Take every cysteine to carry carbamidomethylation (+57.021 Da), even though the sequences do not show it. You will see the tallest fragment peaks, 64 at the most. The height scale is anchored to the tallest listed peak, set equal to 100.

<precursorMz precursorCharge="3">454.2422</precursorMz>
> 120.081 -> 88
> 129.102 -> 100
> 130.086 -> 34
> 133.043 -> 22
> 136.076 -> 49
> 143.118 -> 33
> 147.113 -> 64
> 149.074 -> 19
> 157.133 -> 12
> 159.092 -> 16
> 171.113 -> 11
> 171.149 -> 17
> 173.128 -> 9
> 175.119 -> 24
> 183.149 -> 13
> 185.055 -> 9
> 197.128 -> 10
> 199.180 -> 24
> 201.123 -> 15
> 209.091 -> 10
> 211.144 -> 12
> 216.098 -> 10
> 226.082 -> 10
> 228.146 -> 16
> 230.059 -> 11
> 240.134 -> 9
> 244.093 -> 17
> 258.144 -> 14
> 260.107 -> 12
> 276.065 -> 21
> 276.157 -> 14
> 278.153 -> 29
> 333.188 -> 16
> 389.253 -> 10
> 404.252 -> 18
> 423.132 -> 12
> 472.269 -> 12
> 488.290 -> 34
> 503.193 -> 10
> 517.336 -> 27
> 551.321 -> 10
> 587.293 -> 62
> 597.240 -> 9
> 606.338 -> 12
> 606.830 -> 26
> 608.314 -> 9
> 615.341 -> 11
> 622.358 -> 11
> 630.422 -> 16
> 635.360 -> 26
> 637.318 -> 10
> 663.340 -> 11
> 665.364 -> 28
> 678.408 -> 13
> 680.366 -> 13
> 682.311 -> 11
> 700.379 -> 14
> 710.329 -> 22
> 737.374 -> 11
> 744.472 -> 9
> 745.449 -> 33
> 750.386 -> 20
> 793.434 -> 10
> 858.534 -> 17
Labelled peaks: y1-H2O+ 129.102; y1+ 147.113; y1-NH3+ 130.086; y6+ 745.449; y4+ 517.336; y10-NH3++ 606.830; y3+ 404.252; y7+ 858.534; y5+ 630.422; y2-H2O+ 258.144; y2+ 276.157; b2+ 260.107; y10-H2O++ 606.338; y10++ 615.341; b4+ 503.193
Putative IDs:
* MQNELDILKEK (confidence 99%)
PTMs: none
Calculated monoisotopic mass: 1359.7068 Da
Error: -1.5 ppm
Bonds covered: 9 of 10
From protein: Isoform 4 of Inhibitor of nuclear factor kappa-B kinase-interacting protein (IKBIP, Q70UQ0-4)
Taxon: Homo sapiens
Observed mass: 1359.705 Da

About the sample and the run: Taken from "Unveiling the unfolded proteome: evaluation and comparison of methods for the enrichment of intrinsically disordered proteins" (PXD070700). This one is from Homo sapiens. Conditions of this sample: strain: MDA-MB-231; material: cells; health: breast adenocarcinoma; medium: DMEM with 10% fetal bovine serum. Peptides were generated by digestion with trypsin. The mass spectrometer used was Orbitrap Exploris 240, with HCD as the fragmentation method.